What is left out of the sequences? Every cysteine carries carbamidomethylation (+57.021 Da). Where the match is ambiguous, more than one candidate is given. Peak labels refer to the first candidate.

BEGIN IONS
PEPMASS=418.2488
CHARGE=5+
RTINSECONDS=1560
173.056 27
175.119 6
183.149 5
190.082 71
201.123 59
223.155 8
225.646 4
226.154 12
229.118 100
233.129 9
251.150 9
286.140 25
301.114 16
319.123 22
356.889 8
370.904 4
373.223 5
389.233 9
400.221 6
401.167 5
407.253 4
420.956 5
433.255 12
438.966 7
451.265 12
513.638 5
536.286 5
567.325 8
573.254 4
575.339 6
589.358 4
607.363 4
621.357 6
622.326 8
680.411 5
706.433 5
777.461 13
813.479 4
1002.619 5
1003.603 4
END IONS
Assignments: y1 (175.119) | y4 (567.325) | y5 (680.411) | y6 (777.461) | y6++ (389.233) | y8 (1002.619) | y9++ (575.339) | b2 (251.150) | b4 (451.265) | b4-H2O (433.255) | a2 (223.155)
Putative IDs: {"HLISVPYKFPKPLYTKR": "99%"}
Mods: none; Elemental formula: C102H159N25O22; Calculated mass: 2086.2092 Da; Precursor mass error: -0.7 ppm; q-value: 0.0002; Neutral mass: 2086.208 Da

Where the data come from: Sample species: Mustela nigripes. Sample conditions: material: semen (pooled by diet group); method: C18 nanoLC 60 min, Orbitrap Exploris 480, data-dependent acquisition. The peptides result from digestion with trypsin.